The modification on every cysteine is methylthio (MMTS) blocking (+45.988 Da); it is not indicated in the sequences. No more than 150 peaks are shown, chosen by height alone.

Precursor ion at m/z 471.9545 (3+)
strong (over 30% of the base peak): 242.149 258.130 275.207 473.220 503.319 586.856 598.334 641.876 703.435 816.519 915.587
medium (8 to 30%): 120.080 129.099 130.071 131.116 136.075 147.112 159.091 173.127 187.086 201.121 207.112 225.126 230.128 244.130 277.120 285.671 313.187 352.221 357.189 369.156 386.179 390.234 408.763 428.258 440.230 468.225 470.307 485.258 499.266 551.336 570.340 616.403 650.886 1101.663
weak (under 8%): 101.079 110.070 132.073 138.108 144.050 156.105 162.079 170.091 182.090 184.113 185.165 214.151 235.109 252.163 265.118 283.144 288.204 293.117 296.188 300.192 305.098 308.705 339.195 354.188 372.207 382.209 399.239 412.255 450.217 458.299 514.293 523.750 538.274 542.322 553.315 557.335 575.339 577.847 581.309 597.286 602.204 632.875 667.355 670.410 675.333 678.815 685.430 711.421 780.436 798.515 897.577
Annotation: 138.108 [y2++]; 147.112 [y1+]; 159.091 [immonium W]; 173.127 [int(LS-CO)]; 201.121 [int(LS)]; 225.126 [b2-NH3+]; 242.149 [b2+]; 244.130 [int(DK)]; 252.163 [y4++]; 275.207 [y2+]; 300.192 [y5-NH3++]; 308.705 [y5++]; 313.187 [b3+]; 352.221 [y6++]; 357.189 [int(AWV)]; 390.234 [y3+]; 399.239 [int(WVL)]; 408.763 [y7++]; 458.299 [y8++]; 499.266 [b4+]; 503.319 [y4+]; 551.336 [y9++]; 570.340 [a5+]; 577.847 [y10-H2O++]; 581.309 [b5-NH3+]; 586.856 [y10++]; 598.334 [b5+]; 616.403 [y5+]; 641.876 [y11-H2O++]; 650.886 [y11++]; 685.430 [y6-H2O+]; 703.435 [y6+]; 711.421 [b6+]; 780.436 [b7-H2O+]; 798.515 [y7-H2O+]; 816.519 [y7+]; 897.577 [y8-H2O+]; 915.587 [y8+]; 1101.663 [y9+]
What it could be:
1) IQAWVLSLLDKK (near certain, 99%)
Modifications: none
Formula: C67H112N16O17
Calculated mass: 1412.8391 Da
Explained intensity: 60%
Bond coverage: 11 of 11
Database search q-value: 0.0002
Protein match: Large ribosomal subunit protein uL10 (HPBE_LOCUS182, A0A183F257)
Position in protein: 450-461
Taxon: Heligmosomoides polygyrus
Order taken from the database: none

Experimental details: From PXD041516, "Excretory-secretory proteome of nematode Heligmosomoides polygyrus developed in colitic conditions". Biological source: Heligmosomoides polygyrus bakeri. Sample conditions: material: excretory-secretory products; time: L4 stage (6 days post infection). enzyme=trypsin. Run on LTQ Orbitrap Elite.